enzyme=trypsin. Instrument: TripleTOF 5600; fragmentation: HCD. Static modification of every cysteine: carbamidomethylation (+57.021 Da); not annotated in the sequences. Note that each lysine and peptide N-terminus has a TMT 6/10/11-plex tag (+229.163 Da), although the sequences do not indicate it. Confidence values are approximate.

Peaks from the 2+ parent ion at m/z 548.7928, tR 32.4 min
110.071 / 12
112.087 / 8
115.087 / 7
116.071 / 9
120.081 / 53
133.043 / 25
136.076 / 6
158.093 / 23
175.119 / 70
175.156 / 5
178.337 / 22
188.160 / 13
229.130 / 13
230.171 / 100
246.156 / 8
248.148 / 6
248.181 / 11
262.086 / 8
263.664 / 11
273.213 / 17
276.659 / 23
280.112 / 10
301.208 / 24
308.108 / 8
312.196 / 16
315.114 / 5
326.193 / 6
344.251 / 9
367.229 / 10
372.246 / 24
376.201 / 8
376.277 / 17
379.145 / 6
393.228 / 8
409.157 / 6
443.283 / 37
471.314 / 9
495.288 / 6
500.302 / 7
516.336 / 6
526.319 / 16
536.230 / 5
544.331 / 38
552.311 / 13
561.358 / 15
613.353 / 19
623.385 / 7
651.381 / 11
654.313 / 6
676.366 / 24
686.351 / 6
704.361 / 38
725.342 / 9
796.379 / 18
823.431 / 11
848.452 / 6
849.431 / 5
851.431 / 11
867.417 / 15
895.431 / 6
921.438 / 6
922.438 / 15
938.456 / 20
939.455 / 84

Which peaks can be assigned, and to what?
m/z 175.12: y1 +R
m/z 246.16: y2 +A
m/z 393.23: y3 +F
m/z 725.34: y6 +ATC
m/z 796.38: y7 +A
m/z 301.21: b1 +A
m/z 372.25: b2 +A
m/z 443.28: b3 +A
m/z 544.33: b4 +T
m/z 704.36: b5 +C
m/z 851.43: b6 +F
m/z 158.09: y1-NH3
m/z 229.13: y2-NH3
m/z 376.20: y3-NH3
m/z 536.23: y4-NH3
m/z 526.32: b4-H2O
m/z 686.35: b5-H2O
m/z 273.21: a1
m/z 344.25: a2
m/z 516.34: a4
m/z 676.37: a5
m/z 823.43: a6
m/z 262.09: internal TC
m/z 280.11: internal CF-CO
m/z 308.11: internal CF
m/z 379.15: internal CFA
m/z 409.16: internal TCF
m/z 112.09: imm(R-NH3)
m/z 120.08: imm(F)
m/z 133.04: imm(C(cam))
m/z 230.17: cleaved tag

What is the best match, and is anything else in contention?
AAATCFAR, firm, 99%

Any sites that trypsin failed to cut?
No site was missed.